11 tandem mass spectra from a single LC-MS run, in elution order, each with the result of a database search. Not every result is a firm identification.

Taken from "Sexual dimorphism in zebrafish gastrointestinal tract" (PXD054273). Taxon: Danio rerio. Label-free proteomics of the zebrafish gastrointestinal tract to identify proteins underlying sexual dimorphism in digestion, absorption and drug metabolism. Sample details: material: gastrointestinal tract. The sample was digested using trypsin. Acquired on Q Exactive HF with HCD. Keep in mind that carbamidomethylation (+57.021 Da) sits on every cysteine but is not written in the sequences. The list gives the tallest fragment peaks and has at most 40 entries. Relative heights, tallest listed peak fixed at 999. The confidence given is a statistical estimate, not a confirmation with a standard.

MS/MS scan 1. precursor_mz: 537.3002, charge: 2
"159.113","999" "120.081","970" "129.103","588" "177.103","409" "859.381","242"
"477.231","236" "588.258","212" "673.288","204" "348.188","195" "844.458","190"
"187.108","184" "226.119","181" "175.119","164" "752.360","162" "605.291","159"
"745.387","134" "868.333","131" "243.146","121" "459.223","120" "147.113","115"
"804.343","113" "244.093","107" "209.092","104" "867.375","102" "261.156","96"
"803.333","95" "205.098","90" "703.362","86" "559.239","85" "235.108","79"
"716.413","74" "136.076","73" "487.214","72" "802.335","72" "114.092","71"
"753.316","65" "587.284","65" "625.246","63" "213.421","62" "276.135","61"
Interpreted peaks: 844.458: y7, 175.119: y1, 745.387: y6
Proposed sequence: TKVVELNDR
Match probability: 90%
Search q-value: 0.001
Order not shown by the fragments: T1-K2, V4-D8
Probably co-isolated: SVNKEDADFQESNK/3 at m/z 537.58, with 147.113: y1, 187.108: b2, 261.156: y2, 348.188: y3, 477.231: y4, 605.291: y5, 752.360: y6, 859.381: b8

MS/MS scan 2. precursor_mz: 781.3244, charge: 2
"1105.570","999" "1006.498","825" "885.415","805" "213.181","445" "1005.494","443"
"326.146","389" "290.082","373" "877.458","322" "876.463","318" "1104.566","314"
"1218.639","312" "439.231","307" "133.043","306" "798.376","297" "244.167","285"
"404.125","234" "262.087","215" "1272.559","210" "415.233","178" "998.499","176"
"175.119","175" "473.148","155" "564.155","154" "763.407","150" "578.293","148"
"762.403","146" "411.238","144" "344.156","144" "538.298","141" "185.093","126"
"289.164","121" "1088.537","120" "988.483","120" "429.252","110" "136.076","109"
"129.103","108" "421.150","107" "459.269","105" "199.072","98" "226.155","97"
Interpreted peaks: 885.415: y8, 290.082: b2, 133.043: a1, 798.376: y7, 244.167: y2, 404.125: b3, 262.087: a2, 1272.559: y11, 415.233: y4, 998.499: y9, 564.155: b4, 578.293: y5, 136.076: Imm-Y, 129.103: y1-H2O, 226.155: y2-H2O
Proposed sequence: CENCISGYYGNPK
Match probability: 99%
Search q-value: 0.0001
Order not shown by the fragments: C1-E2, G7-Y8, G10-N11, P12-K13
Probably co-isolated: AGGGTIVENTTTGINR/2 at m/z 780.90, with 175.119: y1, 289.164: y2, 344.156: b5, 459.269: y4, 876.463: y8, 1005.494: y9, 1104.566: y10

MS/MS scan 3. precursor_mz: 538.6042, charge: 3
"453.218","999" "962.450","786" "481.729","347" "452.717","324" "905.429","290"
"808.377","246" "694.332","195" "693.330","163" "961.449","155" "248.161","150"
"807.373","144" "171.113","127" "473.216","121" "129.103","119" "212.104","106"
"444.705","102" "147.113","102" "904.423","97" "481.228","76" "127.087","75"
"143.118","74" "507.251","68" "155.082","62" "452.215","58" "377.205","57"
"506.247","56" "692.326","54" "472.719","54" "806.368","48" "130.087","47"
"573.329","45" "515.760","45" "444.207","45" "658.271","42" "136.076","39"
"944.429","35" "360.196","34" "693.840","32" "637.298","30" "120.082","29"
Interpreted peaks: 694.332: y5, 129.103: y1-H2O, 147.113: y1, 130.087: y1-NH3, 693.840: y11++, 637.298: y10++
Proposed sequence: AGVLAHLEEERDM(+15.99)K
Match probability: 90%
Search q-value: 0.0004
Order not shown by the fragments: A1-V3, A5-E9, E10-M13

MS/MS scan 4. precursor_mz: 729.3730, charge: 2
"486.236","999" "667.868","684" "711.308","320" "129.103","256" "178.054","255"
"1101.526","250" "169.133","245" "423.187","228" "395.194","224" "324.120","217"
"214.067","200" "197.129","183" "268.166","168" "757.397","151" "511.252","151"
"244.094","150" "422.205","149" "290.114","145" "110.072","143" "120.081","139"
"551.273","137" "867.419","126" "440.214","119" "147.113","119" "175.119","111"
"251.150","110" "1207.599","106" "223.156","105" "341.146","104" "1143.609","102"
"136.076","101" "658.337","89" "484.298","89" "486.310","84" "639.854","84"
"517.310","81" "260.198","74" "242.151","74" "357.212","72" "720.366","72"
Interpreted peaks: 1101.526: y9, 110.072: Imm-H, 120.081: Imm-F, 551.273: y9++, 867.419: y7, 175.119: y1, 357.212: b3, 720.366: precursor-H2O++
Proposed sequence: KDLPHSLEDFTR
Match probability: 90%
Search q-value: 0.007
Order not shown by the fragments: K1-L3, P4-H5, S6-T11

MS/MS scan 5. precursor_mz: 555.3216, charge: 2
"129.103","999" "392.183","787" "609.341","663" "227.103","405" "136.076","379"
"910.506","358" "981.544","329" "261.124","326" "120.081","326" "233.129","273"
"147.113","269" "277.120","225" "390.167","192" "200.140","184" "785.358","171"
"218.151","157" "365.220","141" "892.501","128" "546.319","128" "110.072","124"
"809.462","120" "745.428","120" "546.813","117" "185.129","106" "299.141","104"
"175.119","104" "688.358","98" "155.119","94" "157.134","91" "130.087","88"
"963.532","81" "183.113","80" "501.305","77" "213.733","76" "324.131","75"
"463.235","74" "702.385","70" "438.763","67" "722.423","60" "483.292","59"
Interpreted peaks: 129.103: y1-H2O, 609.341: y5, 910.506: y8, 981.544: y9, 120.081: Imm-F, 147.113: y1, 200.140: b2, 218.151: y2, 365.220: y3, 892.501: b8, 546.319: precursor-H2O++, 809.462: y7, 745.428: b7, 546.813: precursor-NH3++, 130.087: y1-NH3, 963.532: b9, 183.113: b2-NH3, 501.305: b5, 463.235: internal PFFA, 722.423: y6, 483.292: b5-H2O
Proposed sequence: KATSIPFFAK
Match probability: 99%
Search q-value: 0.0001
Order not shown by the fragments: P6-F7

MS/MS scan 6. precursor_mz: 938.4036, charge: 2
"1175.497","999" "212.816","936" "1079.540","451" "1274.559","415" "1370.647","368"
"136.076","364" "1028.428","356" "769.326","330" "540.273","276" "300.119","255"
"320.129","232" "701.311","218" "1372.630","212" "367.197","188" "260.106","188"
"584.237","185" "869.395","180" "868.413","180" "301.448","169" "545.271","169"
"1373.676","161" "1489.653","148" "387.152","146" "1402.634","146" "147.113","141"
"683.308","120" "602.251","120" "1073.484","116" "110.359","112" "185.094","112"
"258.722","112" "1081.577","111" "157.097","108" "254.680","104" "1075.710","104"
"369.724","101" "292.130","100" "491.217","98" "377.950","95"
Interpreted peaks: 1175.497: y9, 1274.559: y10, 136.076: Imm-Y, 1028.428: y8, 769.326: y6, 300.119: b3, 701.311: b7, 367.197: y3, 260.106: internal CV, 584.237: b6-H2O, 868.413: y7, 1489.653: y12, 387.152: b4, 1402.634: y11, 147.113: y1, 683.308: b7-H2O, 602.251: b6, 185.094: b2, 157.097: a2
Proposed sequence: SPDSSQVFCVCNQGYK
Match probability: 99%
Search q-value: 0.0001
Order not shown by the fragments: S1-P2, C11-Q13, G14-Y15

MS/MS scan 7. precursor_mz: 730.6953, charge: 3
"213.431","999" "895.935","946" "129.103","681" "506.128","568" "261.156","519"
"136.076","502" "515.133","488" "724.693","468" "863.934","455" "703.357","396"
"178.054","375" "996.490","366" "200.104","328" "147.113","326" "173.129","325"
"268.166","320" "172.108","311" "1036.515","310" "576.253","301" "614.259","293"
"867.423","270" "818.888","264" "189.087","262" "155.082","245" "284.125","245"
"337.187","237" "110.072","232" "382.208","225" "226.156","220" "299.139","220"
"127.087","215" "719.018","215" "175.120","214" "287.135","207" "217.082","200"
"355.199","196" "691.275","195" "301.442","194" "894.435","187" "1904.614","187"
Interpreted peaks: 895.935: y16++, 129.103: y1-H2O, 261.156: y2, 724.693: precursor-H2O+++, 863.934: y16-CH4SO++, 200.104: b2, 147.113: y1, 172.108: a2, 1036.515: y9, 867.423: y15++, 818.888: y14++, 284.125: b3-NH3, 382.208: b4-H2O, 355.199: internal TVGP
Proposed sequence: QATVGPCNTPKPGM(+15.99)LDFVNK
Match probability: 90%
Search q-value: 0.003
Order not shown by the fragments: Q1-A2, T3-V4, C7-K11, P12-V18

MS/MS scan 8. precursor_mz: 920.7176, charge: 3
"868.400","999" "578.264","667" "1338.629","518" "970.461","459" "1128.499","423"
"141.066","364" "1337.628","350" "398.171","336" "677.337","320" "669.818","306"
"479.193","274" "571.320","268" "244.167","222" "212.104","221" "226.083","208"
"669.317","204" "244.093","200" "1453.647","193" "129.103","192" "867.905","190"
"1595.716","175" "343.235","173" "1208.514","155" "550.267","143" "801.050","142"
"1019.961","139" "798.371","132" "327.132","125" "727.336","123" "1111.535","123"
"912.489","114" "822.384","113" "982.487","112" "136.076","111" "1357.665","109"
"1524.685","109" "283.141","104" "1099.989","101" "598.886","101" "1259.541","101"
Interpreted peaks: 970.461: y8, 1128.499: y18++, 226.083: b2-H2O, 244.093: b2, 129.103: y1-H2O, 1208.514: y19++, 798.371: y6-H2O, 327.132: b3-H2O, 136.076: Imm-Y, 1099.989: y17++
Proposed sequence: ENTCGCTFNDHYYKPGEEFYTK
Match probability: 90%
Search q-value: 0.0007
Order not shown by the fragments: E1-N2, C6-K14, P15-K22

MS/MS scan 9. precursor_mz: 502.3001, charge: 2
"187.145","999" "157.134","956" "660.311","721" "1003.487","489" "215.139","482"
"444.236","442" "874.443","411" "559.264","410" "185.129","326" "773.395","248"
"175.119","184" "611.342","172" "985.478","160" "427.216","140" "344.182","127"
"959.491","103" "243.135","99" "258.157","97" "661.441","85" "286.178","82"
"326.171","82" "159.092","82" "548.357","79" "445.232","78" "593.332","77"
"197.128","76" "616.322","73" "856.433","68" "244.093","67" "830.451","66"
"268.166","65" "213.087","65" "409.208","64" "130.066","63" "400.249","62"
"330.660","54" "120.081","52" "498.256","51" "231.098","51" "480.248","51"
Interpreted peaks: 175.119: y1, 661.441: y5, 548.357: y4, 244.093: b3, 120.081: Imm-F
Proposed sequence: AGDVIFLLR
Match probability: 90%
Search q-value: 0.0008
Order not shown by the fragments: A1-D3, F6-L8

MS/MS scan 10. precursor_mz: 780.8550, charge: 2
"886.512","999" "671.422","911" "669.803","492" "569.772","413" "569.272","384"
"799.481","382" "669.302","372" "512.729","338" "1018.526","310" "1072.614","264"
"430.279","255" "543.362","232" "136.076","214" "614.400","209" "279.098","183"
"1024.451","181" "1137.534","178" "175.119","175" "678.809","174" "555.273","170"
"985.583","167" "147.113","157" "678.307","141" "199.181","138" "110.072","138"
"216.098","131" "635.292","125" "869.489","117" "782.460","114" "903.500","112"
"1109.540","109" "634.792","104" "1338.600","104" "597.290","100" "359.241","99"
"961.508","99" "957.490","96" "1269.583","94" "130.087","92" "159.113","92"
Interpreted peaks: 147.113: y1, 216.098: a2, 957.490: y8, 130.087: y1-NH3
Proposed sequence: ENSDGTFNMFSALK
Match probability: 60%
Next best: none of these (prob. 40%)
Probably co-isolated: YDLAAHHSELMSVSQGAIAALR/3 at m/z 780.73, with 175.119: y1, 279.098: b2, 359.241: y3, 430.279: y4, 543.362: y5, 614.400: y6, 671.422: y7, 799.481: y8, 886.512: y9, 985.583: y10, 1024.451: b9, 1072.614: y11, 1137.534: b10

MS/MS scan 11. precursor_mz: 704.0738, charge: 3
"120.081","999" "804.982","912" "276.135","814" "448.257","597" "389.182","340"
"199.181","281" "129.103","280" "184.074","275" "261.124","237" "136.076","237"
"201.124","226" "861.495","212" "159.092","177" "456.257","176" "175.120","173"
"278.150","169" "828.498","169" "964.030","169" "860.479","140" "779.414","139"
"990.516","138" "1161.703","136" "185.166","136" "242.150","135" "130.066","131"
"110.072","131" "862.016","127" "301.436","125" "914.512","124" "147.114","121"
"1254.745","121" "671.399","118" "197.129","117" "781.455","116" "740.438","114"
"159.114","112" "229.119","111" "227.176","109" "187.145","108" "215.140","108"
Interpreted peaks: 120.081: Imm-F, 804.982: y16++, 448.257: y4, 389.182: b3, 129.103: y1-H2O, 261.124: b2, 828.498: y8, 147.114: y1, 1254.745: y12, 671.399: y13++
Proposed sequence: (+42.01)-AFQIPGLSALNKPGLIPGFK
Match probability: 90%
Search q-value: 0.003
Order not shown by the fragments: A1-F2, P5-L7, A9-K12, P13-I16, P17-F19